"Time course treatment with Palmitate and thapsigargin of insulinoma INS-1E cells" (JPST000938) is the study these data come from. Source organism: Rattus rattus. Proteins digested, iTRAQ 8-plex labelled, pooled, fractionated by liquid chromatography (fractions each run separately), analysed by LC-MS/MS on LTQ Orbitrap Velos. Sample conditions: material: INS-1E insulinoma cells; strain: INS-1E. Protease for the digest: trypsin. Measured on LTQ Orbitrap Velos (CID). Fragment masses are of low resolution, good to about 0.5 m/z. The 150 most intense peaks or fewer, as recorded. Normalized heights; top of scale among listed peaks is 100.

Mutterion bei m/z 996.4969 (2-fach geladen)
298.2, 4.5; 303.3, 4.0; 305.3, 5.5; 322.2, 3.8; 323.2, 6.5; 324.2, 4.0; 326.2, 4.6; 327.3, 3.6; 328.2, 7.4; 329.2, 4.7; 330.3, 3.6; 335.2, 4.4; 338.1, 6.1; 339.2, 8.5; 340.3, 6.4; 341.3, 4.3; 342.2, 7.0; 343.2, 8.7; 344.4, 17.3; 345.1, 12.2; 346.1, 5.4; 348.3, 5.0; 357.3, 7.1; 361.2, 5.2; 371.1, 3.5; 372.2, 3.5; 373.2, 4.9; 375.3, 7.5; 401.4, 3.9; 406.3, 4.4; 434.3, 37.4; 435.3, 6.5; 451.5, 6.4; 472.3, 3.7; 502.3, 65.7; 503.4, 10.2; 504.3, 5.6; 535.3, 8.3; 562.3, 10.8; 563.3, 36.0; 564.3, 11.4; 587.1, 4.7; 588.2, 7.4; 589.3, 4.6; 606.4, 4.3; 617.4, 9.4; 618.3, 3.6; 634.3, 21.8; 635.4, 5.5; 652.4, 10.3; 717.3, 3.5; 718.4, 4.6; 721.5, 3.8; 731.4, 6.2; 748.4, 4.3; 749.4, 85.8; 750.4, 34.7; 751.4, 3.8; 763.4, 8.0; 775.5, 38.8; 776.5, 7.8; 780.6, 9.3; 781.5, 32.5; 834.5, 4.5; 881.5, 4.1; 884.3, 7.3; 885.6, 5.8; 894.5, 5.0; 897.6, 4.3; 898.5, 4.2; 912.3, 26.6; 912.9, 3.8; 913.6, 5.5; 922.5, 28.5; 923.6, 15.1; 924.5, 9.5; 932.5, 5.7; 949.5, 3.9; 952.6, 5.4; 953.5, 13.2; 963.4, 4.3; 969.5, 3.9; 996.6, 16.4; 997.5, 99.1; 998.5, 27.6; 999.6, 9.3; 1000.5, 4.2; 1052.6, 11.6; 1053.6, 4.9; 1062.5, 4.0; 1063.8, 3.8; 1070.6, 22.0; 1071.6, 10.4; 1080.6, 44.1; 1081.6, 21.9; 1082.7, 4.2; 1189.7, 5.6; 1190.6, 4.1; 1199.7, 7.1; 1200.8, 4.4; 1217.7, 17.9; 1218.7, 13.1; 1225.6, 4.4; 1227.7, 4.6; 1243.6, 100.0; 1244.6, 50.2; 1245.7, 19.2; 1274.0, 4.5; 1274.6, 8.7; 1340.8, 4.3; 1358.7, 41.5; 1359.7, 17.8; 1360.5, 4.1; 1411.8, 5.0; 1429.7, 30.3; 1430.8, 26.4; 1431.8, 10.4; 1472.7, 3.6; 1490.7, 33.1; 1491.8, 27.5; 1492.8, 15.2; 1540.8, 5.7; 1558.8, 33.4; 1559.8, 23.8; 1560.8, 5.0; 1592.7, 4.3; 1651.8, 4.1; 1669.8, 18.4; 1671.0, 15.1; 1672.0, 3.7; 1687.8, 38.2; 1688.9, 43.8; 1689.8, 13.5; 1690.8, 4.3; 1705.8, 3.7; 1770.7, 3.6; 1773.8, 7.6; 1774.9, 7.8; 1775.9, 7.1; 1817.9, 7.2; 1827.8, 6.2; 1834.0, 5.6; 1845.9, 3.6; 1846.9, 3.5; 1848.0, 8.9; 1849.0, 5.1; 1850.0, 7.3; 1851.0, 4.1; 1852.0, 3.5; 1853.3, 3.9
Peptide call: (itraq8)-EEADYSAFGTDTLIR 0.99
Modifications: an iTRAQ 8-plex tag on the N-terminus | Monoisotopic mass: 1990.9791 Da | Protein match: Par-6 (Partitioning defective 6) homolog beta (C. elegans) (Predicted) (Pard6b, A6JXM9) | Residues whose order the peaks leave open: S6-A7
Labelled peaks:
  401.4 y3
  406.3 a1
  434.3 b1
  435.3 b1 13C
  502.3 y4
  503.4 y4 13C
  535.3 a2
  563.3 b2
  564.3 b2 13C
  606.4 a3
  617.4 y5
  618.3 y5 13C
  634.3 b3
  635.4 b3 13C
  718.4 y6
  721.5 a4
  731.4 b4-H2O
  749.4 b4
  750.4 b4 13C
  775.5 y7
  776.5 y7 13C
  894.5 b5-H2O
  912.3 b5
  922.5 y8
  923.6 y8 13C
  1052.6 b7-H2O
  1053.6 b7-H2O 13C
  1062.5 y10-H2O
  1070.6 b7
  1071.6 b7 13C
  1080.6 y10
  1081.6 y10 13C
  1217.7 b8
  1218.7 b8 13C
  1225.6 y11-H2O
  1243.6 y11
  1244.6 y11 13C
  1274.6 b9
  1358.7 y12
  1359.7 y12 13C
  1411.8 y13-H2O
  1429.7 y13
  1430.8 y13 13C
  1472.7 b11-H2O
  1490.7 b11
  1491.8 b11 13C
  1540.8 y14-H2O
  1558.8 y14
  1559.8 y14 13C
  1817.9 b14